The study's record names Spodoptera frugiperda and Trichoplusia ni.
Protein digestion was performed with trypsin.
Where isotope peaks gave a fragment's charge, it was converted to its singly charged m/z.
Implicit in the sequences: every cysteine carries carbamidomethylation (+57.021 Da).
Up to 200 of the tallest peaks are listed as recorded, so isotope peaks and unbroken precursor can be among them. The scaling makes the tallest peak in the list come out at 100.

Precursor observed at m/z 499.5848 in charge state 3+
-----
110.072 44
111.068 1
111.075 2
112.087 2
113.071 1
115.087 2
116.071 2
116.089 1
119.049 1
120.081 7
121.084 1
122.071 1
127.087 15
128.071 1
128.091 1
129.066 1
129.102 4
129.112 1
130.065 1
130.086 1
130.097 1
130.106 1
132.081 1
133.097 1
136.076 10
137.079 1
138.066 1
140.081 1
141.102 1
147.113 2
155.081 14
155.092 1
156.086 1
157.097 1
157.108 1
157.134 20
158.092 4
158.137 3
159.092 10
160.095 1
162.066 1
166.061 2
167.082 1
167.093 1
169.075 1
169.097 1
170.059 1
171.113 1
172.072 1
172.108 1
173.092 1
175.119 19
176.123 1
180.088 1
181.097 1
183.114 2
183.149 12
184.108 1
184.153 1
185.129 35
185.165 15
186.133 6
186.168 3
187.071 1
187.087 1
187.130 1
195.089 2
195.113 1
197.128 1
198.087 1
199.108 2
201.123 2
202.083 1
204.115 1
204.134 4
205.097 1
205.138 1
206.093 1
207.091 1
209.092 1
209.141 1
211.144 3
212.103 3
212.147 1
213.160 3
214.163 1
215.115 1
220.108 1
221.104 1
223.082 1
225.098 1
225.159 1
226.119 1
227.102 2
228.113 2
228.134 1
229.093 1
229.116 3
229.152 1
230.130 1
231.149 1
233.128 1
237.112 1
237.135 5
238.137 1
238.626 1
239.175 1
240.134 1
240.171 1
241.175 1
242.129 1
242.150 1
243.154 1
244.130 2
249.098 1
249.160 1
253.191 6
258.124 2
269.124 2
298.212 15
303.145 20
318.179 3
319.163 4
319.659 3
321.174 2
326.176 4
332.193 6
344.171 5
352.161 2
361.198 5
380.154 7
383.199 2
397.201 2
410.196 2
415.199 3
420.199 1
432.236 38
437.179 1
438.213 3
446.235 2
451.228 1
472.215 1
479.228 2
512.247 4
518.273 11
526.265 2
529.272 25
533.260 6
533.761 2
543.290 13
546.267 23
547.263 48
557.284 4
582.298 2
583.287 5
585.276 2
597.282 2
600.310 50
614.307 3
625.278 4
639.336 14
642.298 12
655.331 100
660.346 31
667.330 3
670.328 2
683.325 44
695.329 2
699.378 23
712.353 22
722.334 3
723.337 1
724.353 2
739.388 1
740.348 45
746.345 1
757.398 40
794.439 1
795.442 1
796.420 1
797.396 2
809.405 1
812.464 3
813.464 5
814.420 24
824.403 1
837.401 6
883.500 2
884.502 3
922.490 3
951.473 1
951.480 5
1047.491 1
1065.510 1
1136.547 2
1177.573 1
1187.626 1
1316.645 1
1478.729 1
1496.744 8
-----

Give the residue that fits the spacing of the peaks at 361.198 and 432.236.
The gap equals 71.038 and corresponds to alanine (A), which has a residue mass of 71.037.

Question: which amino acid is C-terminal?
Arginine, i.e. R.

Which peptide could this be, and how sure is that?
YRPEHGPLDAWR
Probability correct: 0.99

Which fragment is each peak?
y1 175.119
y2 361.198
y3 432.236
y4 547.263
y5 660.346
y6 757.398
y7 814.420
y8 951.480
y10 1177.573
b4 546.267
b5 683.325
b6 740.348
b7 837.401
b9 1065.510
b9^2 533.260
b10 1136.547
y1-H2O 157.108
y1-NH3 158.092
y2-NH3 344.171
y6-H2O 739.388
y7-NH3 797.396
y11-NH3 1316.645
b2-NH3 303.145
b6-H2O 722.334
b7-H2O^2 410.196
b9-H2O 1047.491
a4 518.273
a5 655.331
a6 712.353
a7 809.405
p 1496.744
internal-GP-CO 127.087
internal-GP 155.081
internal-HG-CO 167.093
internal-PL-CO 183.149
internal-DA 187.071
internal-HG 195.089
internal-PE-CO 199.108
internal-LD-CO 201.123
internal-PE-H2O 209.092
internal-PL 211.144
internal-PE 227.102
internal-LD 229.116
internal-AW-CO 230.130
internal-AW 258.124
internal-PLDAW 583.287
imm H 110.072
imm R-NH3 112.087
imm R 129.112
imm Y 136.076
imm W 159.092
imm H isotope 111.075
internal-GP-CO isotope 128.091
imm Y isotope 137.079
internal-GP isotope 156.086
imm W isotope 160.095
y1 isotope 176.123
internal-PL-CO isotope 184.153
internal-PL isotope 212.147
b9^2 isotope 533.761
b6-H2O isotope 723.337

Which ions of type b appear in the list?
b4, b5, b6, b7, b9 and b10.

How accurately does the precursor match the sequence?
The computed m/z is 499.5846; the error is therefore +0.4 ppm.